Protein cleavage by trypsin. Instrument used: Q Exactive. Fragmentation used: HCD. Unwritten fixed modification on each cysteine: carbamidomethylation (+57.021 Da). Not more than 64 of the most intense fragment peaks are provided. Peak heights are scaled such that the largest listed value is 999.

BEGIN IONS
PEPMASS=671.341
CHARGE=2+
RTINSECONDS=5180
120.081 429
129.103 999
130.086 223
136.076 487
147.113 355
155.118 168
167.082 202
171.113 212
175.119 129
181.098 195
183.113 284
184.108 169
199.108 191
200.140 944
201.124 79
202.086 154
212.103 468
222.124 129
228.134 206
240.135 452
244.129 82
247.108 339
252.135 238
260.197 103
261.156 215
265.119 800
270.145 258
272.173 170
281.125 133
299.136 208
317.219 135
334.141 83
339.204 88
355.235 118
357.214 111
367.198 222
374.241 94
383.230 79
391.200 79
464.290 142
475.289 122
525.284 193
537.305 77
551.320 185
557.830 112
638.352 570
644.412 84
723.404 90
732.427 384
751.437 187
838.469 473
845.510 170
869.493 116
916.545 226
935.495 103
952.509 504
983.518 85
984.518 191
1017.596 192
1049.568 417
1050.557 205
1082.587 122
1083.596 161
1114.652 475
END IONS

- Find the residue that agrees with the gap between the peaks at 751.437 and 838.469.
  The gap is 87.032, which matches serine (S), residue mass 87.032.

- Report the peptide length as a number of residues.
  It has 12 residues.

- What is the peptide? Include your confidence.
  EYPNSLSSFGLK (99%)

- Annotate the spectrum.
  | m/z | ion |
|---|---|
| 147.113 | y1 |
| 260.197 | y2 |
| 317.219 | y3 |
| 464.290 | y4 |
| 551.320 | y5 |
| 638.352 | y6 |
| 751.437 | y7 |
| 838.469 | y8 |
| 952.509 | y9 |
| 1049.568 | y10 |
| 525.284 | y10^2 |
| 129.103 | y1-H2O |
| 130.086 | y1-NH3 |
| 265.119 | a2 |
| 281.125 | int. PNS-H2O |
| 299.136 | int. PNS |
| 120.081 | Imm-F |
| 136.076 | Imm-Y |

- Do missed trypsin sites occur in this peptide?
  No site was missed.

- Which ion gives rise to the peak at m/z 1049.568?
  Peak m/z 1049.568 -> y10: the last 10 residues (PNSLSSFGLK), charge 1+.

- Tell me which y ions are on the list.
  y1, y2, y3, y4, y5, y6, y7, y8, y9 and y10.